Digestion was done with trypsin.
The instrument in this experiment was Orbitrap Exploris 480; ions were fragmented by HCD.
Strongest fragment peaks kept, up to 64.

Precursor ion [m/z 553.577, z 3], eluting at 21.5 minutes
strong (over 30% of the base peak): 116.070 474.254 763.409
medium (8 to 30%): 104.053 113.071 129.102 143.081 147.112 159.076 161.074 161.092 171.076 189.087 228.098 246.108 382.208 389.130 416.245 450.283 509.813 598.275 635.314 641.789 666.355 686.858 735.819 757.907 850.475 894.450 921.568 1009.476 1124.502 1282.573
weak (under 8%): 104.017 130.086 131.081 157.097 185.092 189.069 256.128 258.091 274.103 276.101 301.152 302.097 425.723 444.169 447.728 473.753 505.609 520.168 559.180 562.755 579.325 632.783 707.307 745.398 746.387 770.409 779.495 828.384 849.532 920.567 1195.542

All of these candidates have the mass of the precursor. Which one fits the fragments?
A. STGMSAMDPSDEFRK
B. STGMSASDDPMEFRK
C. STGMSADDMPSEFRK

C fits best. Counting the matched b and y ions gives 13 for A, 13 for B and 19 for C.

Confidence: firm
Peak identities: y1 at 147.112 | y3 at 450.283 | y4 at 579.325 | y5 at 666.355 | y6 at 763.409 | y6^2 at 382.208 | y7 at 894.450 | y7^2 at 447.728 | y8 at 1009.476 | y9 at 1124.502 | y9^2 at 562.755 | y10 at 1195.542 | y10^2 at 598.275 | y11 at 1282.573 | y11^2 at 641.789 | y12^2 at 707.307 | y13^2 at 735.819 | b2 at 189.087 | b3 at 246.108 | y1-H2O at 129.102 | y1-NH3 at 130.086 | y6-H2O at 745.398 | y6-NH3 at 746.387 | y11-H2O^2 at 632.783 | b2-H2O at 171.076 | b3-H2O at 228.098 | a2 at 161.092 | internal TG-CO at 131.081 | internal PS-CO at 157.097 | internal TG at 159.076 | internal GM-CO at 161.074 | internal PS at 185.092 | internal GM at 189.069 | internal GMS-H2O at 258.091 | internal SAD at 274.103 | internal GMS at 276.101 | internal ADD at 302.097 | internal SADD at 389.130 | Imm-M at 104.053